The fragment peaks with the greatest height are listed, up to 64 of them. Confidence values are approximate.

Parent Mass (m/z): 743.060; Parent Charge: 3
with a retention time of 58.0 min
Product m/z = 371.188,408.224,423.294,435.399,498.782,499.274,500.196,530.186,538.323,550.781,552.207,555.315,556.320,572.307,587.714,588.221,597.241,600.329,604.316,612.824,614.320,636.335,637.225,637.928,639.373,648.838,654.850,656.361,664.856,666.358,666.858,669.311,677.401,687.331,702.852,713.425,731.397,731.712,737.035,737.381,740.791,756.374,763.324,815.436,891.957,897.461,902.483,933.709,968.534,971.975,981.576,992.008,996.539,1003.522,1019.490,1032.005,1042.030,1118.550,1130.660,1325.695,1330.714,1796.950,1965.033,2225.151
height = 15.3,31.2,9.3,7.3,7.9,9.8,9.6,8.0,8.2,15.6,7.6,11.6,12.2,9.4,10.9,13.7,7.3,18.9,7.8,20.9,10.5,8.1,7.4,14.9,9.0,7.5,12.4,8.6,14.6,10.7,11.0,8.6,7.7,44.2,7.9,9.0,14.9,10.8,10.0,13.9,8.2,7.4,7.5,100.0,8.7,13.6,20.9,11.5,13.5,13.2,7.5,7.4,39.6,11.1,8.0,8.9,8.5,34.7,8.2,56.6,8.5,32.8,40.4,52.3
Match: ASDN(deam)GKIPIVIDTSPC(cam)LAQVK
Posterior probability: 80%
Next best: another sequence or form [20%]
Measured neutral mass: 2226.158 Da
Fragment assignments: 815.436 [y7], 408.224 [y7(2+)], 902.483 [y8], 1003.522 [y9], 1118.550 [y10], 1330.714 [y12], 687.331 [b7], 897.461 [b9], 996.539 [b10], 555.315 [b11(2+)], 612.824 [b12(2+)], 1325.695 [b13], 891.957 [b17(2+)], 550.781 [y10-H2O(2+)], 968.534 [y18-H2O(2+)], 669.311 [b7-H2O], 604.316 [b12-NH3(2+)], 654.850 [b13-NH3(2+)], 737.381 [prec-NH3(3+)], 423.294 [internal IPIV], 538.323 [internal PIVID], 639.373 [internal PIVIDT]

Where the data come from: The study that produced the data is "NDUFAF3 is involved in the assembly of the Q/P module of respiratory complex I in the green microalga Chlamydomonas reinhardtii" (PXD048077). Sample: Chlamydomonas reinhardtii. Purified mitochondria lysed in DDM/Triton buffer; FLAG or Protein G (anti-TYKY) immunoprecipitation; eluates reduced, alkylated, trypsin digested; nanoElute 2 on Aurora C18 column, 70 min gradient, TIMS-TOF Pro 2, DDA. Sample details: material: purified mitochondria; extract: immunoprecipitation eluate. Digestion enzyme: trypsin. The instrument used was Q Exactive.